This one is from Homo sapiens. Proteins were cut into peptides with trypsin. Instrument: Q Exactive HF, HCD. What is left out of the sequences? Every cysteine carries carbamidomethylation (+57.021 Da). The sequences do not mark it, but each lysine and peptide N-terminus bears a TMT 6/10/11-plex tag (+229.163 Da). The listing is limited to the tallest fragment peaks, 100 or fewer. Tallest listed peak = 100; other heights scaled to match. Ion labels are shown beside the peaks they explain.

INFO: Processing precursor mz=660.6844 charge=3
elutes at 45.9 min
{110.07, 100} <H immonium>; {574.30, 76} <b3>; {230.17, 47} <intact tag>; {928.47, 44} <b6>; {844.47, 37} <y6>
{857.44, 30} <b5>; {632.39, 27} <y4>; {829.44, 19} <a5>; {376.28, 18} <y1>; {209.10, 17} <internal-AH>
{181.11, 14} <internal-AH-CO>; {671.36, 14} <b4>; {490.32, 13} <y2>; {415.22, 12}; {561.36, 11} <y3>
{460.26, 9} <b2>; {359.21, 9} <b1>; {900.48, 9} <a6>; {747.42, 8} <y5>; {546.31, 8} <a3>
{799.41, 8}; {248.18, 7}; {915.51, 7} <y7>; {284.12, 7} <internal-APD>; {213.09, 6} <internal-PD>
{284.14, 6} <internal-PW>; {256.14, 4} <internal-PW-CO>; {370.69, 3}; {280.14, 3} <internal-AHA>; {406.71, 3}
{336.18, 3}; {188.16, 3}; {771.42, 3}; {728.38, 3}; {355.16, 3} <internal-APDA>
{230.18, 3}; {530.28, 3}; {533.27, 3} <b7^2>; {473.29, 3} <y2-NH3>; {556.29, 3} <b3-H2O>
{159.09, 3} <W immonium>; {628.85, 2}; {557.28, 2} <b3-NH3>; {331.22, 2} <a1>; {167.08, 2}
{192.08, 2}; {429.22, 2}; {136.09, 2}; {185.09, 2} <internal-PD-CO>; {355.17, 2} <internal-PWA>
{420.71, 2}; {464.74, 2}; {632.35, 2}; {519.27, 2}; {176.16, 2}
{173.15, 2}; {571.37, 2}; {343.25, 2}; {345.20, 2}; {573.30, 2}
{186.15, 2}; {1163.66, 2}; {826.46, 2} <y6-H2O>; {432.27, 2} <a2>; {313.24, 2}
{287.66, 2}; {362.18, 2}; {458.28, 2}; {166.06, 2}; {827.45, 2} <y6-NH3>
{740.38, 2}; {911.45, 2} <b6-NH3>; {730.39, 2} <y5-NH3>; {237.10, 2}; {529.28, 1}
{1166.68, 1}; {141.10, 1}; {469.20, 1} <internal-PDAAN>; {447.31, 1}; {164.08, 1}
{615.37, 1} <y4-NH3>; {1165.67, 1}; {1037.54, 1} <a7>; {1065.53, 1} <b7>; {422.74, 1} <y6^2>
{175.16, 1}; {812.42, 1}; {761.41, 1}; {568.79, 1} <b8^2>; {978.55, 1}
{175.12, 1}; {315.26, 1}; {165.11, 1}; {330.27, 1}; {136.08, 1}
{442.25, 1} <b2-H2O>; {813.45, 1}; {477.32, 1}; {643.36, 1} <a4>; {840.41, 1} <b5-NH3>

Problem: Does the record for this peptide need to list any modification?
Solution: No, there is none to report.

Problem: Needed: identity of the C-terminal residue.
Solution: It is lysine (K).

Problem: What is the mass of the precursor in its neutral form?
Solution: 1979.031 Da, obtained as 3 × (m/z − 1.00728).

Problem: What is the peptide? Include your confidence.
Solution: ETNPWAHAPDAANK, probability 99%

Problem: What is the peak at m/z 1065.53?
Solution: At m/z 1065.53: b7, corresponding to the first 7 residues (ETNPWAH), charge 1+.

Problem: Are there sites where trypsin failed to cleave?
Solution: No missed cleavages.

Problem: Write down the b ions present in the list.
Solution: b1, b2, b3, b4, b5, b6, b7 and b8.